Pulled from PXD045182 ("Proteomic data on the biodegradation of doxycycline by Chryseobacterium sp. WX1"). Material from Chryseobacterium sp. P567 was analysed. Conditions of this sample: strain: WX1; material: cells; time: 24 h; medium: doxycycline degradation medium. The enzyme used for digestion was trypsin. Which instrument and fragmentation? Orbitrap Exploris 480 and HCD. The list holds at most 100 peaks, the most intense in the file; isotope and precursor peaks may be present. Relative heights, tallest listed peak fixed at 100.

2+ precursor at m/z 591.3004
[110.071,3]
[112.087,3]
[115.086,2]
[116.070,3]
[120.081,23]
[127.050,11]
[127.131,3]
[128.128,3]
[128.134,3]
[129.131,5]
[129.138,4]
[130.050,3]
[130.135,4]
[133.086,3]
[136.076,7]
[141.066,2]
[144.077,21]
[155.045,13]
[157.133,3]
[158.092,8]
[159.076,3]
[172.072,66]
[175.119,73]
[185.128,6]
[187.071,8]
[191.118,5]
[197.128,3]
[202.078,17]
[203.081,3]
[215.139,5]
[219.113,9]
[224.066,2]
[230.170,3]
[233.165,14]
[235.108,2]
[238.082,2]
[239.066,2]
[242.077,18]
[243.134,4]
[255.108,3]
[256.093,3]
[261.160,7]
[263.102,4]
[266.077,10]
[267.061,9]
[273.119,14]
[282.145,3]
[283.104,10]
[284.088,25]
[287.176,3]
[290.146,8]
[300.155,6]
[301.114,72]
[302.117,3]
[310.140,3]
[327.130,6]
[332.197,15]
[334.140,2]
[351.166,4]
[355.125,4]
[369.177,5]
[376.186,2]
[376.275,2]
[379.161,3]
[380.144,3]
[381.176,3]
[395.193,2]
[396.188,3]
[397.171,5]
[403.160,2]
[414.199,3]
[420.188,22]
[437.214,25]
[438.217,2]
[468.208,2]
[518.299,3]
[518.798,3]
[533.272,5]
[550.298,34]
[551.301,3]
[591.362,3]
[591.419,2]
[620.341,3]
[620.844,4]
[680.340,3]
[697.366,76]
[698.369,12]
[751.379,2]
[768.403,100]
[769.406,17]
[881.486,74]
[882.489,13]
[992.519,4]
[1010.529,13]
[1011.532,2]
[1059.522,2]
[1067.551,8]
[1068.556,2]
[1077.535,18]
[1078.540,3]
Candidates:
1) NGELAFIFDR (prob. 99%)
Mods: none
Mass error: -1.2 ppm
Intensity explained: 82%
Backbone bonds with an ion: 9 of 9
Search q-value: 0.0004
Neutral mass: 1180.586 Da
Residues the ladder does not order: none
Fragment assignments:
175.119  y1 +R
290.146  y2 +D
437.214  y3 +F
550.298  y4 +I
697.366  y5 +F
768.403  y6 +A
881.486  y7 +L
1010.529  y8 +E
1067.551  y9 +G
172.072  b2 +NG
301.114  b3 +E
414.199  b4 +L
158.092  y1-NH3
420.188  y3-NH3
533.272  y4-NH3
680.340  y5-NH3
751.379  y6-NH3
992.519  y8-H2O
155.045  b2-NH3
283.104  b3-H2O
284.088  b3-NH3
396.188  b4-H2O
397.171  b4-NH3
468.208  b5-NH3
144.077  a2
273.119  a3
157.133  internal LA-CO
159.076  internal GE-CO
185.128  internal LA
187.071  internal GE
191.118  internal AF-CO
215.139  internal EL-CO
219.113  internal AF
233.165  internal FI-CO
235.108  internal FD-CO
243.134  internal EL
261.160  internal FI
263.102  internal FD
282.145  internal GEL-H2O
300.155  internal GEL
332.197  internal LAF
376.186  internal IFD
112.087  Imm-R-NH3
120.081  Imm-F
127.131  reporter
128.128  reporter
128.134  reporter
129.131  reporter
129.138  reporter
130.135  reporter
302.117  b3 M+1
438.217  y3 M+1
551.301  y4 M+1
698.369  y5 M+1
769.406  y6 M+1
882.489  y7 M+1
1011.532  y8 M+1
1068.556  y9 M+1